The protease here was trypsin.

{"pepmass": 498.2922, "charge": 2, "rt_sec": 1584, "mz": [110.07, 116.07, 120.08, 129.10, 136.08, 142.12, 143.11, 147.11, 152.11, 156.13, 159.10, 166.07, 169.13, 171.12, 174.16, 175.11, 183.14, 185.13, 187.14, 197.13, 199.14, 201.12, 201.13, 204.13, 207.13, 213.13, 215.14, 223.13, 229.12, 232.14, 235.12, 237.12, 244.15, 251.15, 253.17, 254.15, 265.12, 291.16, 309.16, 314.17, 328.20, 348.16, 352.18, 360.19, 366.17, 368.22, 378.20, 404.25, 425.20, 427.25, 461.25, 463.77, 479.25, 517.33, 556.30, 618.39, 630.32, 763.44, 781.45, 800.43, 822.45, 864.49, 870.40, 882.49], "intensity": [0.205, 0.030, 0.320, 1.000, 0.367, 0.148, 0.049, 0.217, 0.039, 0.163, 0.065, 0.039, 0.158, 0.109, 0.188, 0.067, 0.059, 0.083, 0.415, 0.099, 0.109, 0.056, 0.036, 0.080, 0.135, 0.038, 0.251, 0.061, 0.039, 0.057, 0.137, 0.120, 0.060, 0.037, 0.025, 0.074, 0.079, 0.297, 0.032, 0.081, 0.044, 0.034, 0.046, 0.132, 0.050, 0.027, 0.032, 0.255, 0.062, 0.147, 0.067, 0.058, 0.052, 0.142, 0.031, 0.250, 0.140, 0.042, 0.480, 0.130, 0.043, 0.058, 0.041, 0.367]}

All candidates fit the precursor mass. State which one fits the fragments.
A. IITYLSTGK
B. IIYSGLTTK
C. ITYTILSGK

C, sequence ITYTILSGK.

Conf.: 99%
Fragment annotation: [(129.10, "y1-H2O"), (136.08, "Imm-Y"), (147.11, "y1"), (187.14, "a2"), (197.13, "b2-H2O"), (201.12, "int LS"), (204.13, "y2"), (215.14, "b2"), (237.12, "int TY-CO"), (265.12, "int TY"), (291.16, "y3"), (348.16, "int TYT-H2O"), (360.19, "b3-H2O"), (366.17, "int TYT"), (378.20, "b3"), (404.25, "y4"), (461.25, "b4-H2O"), (479.25, "b4"), (517.33, "y5"), (618.39, "y6"), (763.44, "y7-H2O"), (781.45, "y7"), (864.49, "y8-H2O"), (882.49, "y8")]